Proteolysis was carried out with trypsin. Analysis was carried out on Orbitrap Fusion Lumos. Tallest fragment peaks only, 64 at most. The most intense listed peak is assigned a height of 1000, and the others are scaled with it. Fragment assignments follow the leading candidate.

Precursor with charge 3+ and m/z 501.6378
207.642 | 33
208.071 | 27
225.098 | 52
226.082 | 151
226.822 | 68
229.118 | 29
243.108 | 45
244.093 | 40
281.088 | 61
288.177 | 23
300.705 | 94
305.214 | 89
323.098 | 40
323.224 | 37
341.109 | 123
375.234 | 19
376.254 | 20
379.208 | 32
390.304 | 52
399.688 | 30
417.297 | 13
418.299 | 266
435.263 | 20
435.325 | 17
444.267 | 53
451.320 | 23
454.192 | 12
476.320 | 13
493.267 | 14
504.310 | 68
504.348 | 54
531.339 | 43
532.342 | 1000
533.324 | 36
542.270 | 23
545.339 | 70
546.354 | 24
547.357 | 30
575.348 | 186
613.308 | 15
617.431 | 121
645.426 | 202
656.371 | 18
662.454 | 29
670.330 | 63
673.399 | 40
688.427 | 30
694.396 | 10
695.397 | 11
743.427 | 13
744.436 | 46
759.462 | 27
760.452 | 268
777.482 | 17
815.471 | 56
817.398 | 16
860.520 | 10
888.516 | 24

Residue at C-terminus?
R, that is, arginine.

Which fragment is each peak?
375.23 y3 +TVR
545.34 y5 +GI
673.40 y6 +Q
744.44 y7 +A
815.47 y8 +A
376.25 b1 +[+304.2071]-A
504.31 b2 +Q
575.35 b3 +A
688.43 b4 +L
759.46 b5 +A
656.37 y6-NH3
476.32 a2
305.21 whole tag

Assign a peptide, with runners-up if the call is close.
[+304.2071]-AQALAAQGITVR
Estimated confidence: secure
Alternative assignments: none